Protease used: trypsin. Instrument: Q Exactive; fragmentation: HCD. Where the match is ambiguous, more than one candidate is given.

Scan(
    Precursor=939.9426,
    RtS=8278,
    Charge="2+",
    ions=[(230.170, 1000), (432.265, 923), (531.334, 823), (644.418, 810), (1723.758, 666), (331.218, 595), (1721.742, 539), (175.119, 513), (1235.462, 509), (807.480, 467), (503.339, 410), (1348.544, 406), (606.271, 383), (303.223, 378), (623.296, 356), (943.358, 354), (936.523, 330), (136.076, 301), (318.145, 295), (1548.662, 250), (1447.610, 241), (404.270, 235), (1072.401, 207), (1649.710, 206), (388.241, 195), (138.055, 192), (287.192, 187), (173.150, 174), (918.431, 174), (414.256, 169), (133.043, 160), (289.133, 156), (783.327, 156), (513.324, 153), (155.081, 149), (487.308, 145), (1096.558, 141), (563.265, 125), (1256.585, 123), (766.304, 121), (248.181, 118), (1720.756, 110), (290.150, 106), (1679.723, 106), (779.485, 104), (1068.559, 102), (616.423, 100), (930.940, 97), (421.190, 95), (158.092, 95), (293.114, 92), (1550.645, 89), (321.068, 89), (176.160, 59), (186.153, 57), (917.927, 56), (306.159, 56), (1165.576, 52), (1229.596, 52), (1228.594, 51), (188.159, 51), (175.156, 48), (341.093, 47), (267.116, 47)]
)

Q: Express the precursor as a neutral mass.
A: The m/z less the proton mass (1.00728), all multiplied by 2, is 1877.871 Da.

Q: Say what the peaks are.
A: y1 +R (175.119), y2 +M (306.159), y5 +PGY (623.296), y6 +C[Carbamidomethyl] (783.327), y7 +C[Carbamidomethyl] (943.358), y8 +E (1072.401), y9 +Y (1235.462), y10 +L (1348.544), y11 +V (1447.610), y12 +T (1548.662), b1 +[TMT6plex]-T (331.218), b2 +T (432.265), b3 +V (531.334), b4 +L (644.418), b5 +Y (807.480), b6 +E (936.523), b7 +C[Carbamidomethyl] (1096.558), b8 +C[Carbamidomethyl] (1256.585), y1-NH3 (158.092), y2-NH3 (289.133), y5-NH3 (606.271), y6-NH3 (766.304), b2-H2O (414.256), b3-H2O (513.324), a1 (303.223), a2 (404.270), a3 (503.339), a4 (616.423), a5 (779.485), a7 (1068.559), a8 (1228.594), parent-H2O++ (930.940), PG internal (155.081), YE internal (293.114), PGY internal (318.145), C[Carbamidomethyl]C[Carbamidomethyl] internal (321.068), Imm-C(cam) (133.043), Imm-Y (136.076), cleaved tag (230.170), a8 M+1 (1229.596)

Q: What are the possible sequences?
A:
* [TMT6plex]-TTVLYEC[Carbamidomethyl]C[Carbamidomethyl]PGYMR (99%)

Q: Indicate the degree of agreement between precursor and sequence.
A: A theoretical m/z of 939.9411 puts the error at +1.6 ppm.

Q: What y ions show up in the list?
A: y1, y2, y5, y6, y7, y8, y9, y10, y11 and y12.

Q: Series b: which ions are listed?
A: b1, b2, b3, b4, b5, b6, b7 and b8.